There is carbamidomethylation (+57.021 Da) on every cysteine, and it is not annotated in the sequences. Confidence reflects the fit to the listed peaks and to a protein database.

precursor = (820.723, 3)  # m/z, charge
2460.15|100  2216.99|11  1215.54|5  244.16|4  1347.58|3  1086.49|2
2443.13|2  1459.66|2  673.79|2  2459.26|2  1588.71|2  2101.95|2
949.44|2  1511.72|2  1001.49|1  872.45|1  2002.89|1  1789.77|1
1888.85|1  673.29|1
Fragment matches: [(244.16, "y2"), (673.29, "b6"), (673.79, "b11++"), (872.45, "y8"), (949.44, "b8"), (1001.49, "y9"), (1086.49, "b9"), (1215.54, "b10"), (1459.66, "b12"), (1511.72, "y13"), (1588.71, "b13"), (1789.77, "b15"), (1888.85, "b16"), (2002.89, "b17"), (2101.95, "b18"), (2216.99, "b19"), (2460.15, "precursor")]
Call: TREGNDLYHEMIESNVNVDPK, confident, 99%
Modifications: none; Chemical formula: C103H162N30O38S; Calculated mass: 2459.1387 Da; Protein match: ATP synthase subunit beta (atpD, Q9A2V9); Position in protein: 246-266

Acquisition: Derived from Caulobacter vibrioides NA1000. Conditions of this sample: strain: NA1000; material: whole cells. Cleavage enzyme: trypsin. Spectra from timsTOF Pro.